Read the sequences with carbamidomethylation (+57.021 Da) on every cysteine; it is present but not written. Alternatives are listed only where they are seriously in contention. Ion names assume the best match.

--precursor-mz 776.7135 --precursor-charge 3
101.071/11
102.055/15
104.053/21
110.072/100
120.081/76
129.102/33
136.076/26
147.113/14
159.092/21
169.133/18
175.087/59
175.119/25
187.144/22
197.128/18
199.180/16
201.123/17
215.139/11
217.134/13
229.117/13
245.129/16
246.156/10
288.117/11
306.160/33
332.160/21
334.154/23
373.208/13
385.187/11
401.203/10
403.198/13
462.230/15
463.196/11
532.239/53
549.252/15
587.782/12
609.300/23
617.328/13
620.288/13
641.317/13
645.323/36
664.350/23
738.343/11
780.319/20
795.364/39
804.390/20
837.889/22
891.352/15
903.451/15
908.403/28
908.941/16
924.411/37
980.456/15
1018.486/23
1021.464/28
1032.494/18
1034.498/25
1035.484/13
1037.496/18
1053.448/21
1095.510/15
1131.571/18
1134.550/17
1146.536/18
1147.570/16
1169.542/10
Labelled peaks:
| m/z | ion |
|---|---|
| 101.071 | Q immonium |
| 102.055 | E immonium |
| 104.053 | M immonium |
| 129.102 | y1-H2O |
| 136.076 | Y immonium |
| 147.113 | y1 |
| 187.144 | a2 |
| 197.128 | b2-H2O |
| 215.139 | b2 |
| 549.252 | y5 |
| 620.288 | y6 |
| 780.319 | y7 |
| 891.352 | y8-NH3 |
| 1021.464 | y9 |
| 1095.510 | b10 |
| 1134.550 | y10 |
Putative peptide: TLGNVTYMSQVLIQCAGSEEK (0.90)
Modifications: only the fixed ones; Chemical formula: C98H162N26O35S2; Matched intensity: 21%; Bonds covered: 8 of 20; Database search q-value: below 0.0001; Source protein: Rho guanine nucleotide exchange factor 7 (ARHGEF7, Q14155); Residues whose order the peaks leave open: T1-L2, G3-Q10, I13-Q14, G17-E20
Looks chimeric with: AFVHWYVGEGMEEGEFSEAR, charge 3, m/z 777.35; its peaks: y1 175.119, y2 246.156, y4 462.230, y5 609.300, b5 641.317, y6 738.343, y7 795.364, b7 903.451, y8 924.411, y9 1053.448, b10 1146.536

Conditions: The sample was sourced from Homo sapiens. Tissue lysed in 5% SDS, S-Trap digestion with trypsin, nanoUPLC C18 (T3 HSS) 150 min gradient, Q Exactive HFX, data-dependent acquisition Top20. The sample: material: brain tissue; clinical group: idiopathic Parkinson's disease. Digestion of the proteins employed trypsin. Fragmentation by HCD.